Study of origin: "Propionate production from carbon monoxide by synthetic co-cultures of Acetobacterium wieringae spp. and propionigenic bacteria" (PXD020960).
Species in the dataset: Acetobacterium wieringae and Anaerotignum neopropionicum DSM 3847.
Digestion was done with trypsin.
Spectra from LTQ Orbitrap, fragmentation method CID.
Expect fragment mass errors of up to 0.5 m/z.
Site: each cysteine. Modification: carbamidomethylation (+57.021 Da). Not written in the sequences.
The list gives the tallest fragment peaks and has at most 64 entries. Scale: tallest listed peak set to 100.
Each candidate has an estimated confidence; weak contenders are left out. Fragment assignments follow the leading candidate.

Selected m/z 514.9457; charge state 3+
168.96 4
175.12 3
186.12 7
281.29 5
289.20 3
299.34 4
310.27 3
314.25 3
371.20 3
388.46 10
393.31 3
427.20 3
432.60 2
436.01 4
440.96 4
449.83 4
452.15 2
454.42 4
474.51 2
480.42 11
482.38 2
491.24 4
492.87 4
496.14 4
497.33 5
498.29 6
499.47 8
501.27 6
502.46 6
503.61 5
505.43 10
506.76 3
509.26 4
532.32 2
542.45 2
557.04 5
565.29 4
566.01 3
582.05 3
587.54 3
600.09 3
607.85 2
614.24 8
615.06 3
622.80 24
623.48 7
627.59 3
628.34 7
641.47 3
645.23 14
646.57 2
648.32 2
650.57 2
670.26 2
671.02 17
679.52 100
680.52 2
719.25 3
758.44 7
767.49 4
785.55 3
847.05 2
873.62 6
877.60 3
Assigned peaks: 175.12 y1 +R, 289.20 y2 +N, 388.46 y3 +V, 645.23 y5 +QE, 758.44 y6 +I, 622.80 y10++, 679.52 y11++ +L, 186.12 b2 +GK, 299.34 b3 +L, 542.45 b5 +NE, 785.55 b7 +KD
What it could be:
* GKLNEKDIQEVNR (secure)
Elemental formula: C64H111N21O23; Monoisotopic mass: 1541.8162 Da; Error: -0.6 ppm; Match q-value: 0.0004; Protein: Signal recognition particle protein (ffh, A0A5D0WXM7); Protein positions: 21-33; Neutral mass: 1541.815 Da